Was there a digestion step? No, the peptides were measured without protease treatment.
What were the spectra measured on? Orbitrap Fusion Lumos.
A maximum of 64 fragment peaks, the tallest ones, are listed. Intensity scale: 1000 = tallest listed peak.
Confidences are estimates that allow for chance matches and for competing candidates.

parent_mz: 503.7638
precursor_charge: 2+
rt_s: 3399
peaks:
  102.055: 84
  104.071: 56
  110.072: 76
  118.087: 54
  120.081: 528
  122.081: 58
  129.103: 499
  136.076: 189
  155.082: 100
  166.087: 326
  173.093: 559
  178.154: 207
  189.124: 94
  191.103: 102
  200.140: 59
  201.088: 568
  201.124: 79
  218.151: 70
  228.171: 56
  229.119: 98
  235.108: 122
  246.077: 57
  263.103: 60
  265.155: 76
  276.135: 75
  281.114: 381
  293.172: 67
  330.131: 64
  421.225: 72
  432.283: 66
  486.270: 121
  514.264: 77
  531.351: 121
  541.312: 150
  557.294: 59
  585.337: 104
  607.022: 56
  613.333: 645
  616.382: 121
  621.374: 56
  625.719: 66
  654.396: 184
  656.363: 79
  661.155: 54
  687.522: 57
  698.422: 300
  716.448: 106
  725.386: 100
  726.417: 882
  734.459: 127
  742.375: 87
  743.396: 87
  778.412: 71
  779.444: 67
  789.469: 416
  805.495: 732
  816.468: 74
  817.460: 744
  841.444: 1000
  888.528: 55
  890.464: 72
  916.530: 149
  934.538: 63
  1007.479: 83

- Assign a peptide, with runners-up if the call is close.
  VEREVIDF, firm

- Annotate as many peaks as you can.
  102.055: Imm-E | 120.081: Imm-F | 166.087: y_1 | 201.124: a_2 | 229.119: b_2 | 263.103: y_2-H2O | 281.114: y_2 | 421.225: b_7^2 | 486.270: a_4 | 514.264: b_4 | 585.337: a_5 | 613.333: b_5 | 698.422: a_6 | 726.417: b_6 | 778.412: y_6 | 841.444: b_7

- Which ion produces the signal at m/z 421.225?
  The ion observed at m/z 421.225 is b_7^2. It represents the first 7 residues (VEREVID), charge 2+.

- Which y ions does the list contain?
  y1, y2 and y6.

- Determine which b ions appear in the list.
  b2, b4, b5, b6 and b7.

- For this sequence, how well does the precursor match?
  m/z calculated: 503.7638. Resulting error: -0.1 ppm.